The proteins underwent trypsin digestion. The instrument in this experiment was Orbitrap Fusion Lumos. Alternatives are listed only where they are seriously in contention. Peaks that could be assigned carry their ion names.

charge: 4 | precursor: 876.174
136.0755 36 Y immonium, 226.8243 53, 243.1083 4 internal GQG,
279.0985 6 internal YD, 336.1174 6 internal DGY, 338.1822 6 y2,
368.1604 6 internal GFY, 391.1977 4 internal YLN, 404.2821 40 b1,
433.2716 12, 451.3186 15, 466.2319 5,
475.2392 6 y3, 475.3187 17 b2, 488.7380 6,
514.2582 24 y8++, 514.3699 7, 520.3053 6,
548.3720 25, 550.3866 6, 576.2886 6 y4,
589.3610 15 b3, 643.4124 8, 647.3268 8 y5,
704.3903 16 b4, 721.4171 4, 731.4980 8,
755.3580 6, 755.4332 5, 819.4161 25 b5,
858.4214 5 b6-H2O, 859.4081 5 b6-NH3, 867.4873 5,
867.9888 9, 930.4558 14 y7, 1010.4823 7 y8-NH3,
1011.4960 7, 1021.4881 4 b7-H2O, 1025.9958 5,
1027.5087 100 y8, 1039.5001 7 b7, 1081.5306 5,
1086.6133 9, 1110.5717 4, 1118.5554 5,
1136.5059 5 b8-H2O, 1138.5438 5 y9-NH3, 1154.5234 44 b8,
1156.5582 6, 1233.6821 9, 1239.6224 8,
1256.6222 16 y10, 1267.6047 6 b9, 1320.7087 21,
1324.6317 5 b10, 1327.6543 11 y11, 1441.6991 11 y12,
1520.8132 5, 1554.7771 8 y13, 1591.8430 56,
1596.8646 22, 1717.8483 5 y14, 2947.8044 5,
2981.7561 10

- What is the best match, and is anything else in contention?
  (tmtpro)-VANDDGYDLGQGAGFYLNATQPPWATHYR (confidence 99%)
Likely co-fragmented peptide: (tmtpro)-QSFGGLSEEILLR, charge 2, m/z 876.99; its peaks: y4 514.3699, b2 520.3053, y5 643.4124, y10 1086.6133, b8 1110.5717, y11 1233.6821, b9 1239.6224, y12 1320.7087